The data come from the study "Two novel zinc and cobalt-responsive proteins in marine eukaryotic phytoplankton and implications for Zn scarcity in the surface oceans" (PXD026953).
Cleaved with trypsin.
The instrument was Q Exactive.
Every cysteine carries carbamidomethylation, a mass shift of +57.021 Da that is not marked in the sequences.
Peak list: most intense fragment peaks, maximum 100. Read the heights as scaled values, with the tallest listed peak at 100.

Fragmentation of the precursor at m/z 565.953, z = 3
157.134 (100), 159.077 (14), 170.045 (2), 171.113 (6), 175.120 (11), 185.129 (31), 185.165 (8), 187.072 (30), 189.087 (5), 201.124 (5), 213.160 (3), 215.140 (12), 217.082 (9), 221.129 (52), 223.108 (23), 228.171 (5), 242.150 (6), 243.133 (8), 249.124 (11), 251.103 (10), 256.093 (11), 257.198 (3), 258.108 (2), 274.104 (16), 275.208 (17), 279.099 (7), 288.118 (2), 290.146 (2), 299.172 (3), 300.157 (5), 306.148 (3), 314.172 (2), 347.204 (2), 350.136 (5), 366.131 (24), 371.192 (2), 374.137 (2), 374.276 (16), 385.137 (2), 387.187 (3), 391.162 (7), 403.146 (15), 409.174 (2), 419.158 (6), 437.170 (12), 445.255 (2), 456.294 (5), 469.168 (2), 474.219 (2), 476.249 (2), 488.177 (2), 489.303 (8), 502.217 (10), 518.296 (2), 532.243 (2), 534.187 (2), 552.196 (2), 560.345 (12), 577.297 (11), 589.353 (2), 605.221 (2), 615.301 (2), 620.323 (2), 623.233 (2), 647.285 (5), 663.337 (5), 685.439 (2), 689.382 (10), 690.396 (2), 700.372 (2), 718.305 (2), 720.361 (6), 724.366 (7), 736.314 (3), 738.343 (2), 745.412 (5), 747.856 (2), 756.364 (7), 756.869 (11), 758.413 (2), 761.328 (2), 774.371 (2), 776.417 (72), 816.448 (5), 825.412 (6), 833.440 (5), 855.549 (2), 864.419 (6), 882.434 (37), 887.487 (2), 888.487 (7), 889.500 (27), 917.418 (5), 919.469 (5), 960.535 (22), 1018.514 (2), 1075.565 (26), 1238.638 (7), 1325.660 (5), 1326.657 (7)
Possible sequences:
- ALGESYDAISEADVKK [secure, 99%]
PTMs: none
Formula: C73H118N18O28
Share of listed intensity explained: 66%
Backbone bonds with an ion: 13 of 15
Source protein: Peptidase M16 N-terminal domain-containing protein (THAPSDRAFT_23111, B8C5T0)
Location: 379-394
Observed mass: 1694.837 Da
Residues whose order the peaks leave open: A1-L2
Interpreted peaks: {"157.134": "a2", "159.077": "int. GE-CO", "171.113": "int. LG", "185.129": "b2", "187.072": "int. GE", "189.087": "int. ES-CO", "201.124": "int. IS", "217.082": "int. ES", "223.108": "int. SY-CO", "228.171": "int. VK", "242.150": "b3", "251.103": "int. SY", "256.093": "int. GES-H2O", "257.198": "y2-H2O", "274.104": "int. GES", "275.208": "y2", "279.099": "int. YD", "288.118": "int. SEA", "300.157": "int. LGE", "350.136": "int. YDA", "366.131": "int. SYD", "371.192": "b4", "374.276": "y3", "387.187": "int. LGES", "403.146": "int. SEAD", "437.170": "int. GESY", "445.255": "y8^2", "489.303": "y4", "560.345": "y5", "663.337": "y12^2", "689.382": "y6", "718.305": "b7-H2O", "736.314": "b7", "747.856": "y14-NH3^2", "756.364": "y14^2", "756.869": "y14^2 M+1", "758.413": "y7-H2O", "776.417": "y7", "889.500": "y8", "960.535": "y9", "1075.565": "y10", "1238.638": "y11", "1325.660": "y12", "1326.657": "y12 M+1"}
Likely also present: TFGTFTETAR [z=2] - y1 175.120, b2 249.124, b3 306.148, y3 347.204, y4 476.249, y5 577.297, y6 724.366, y7 825.412, y8 882.434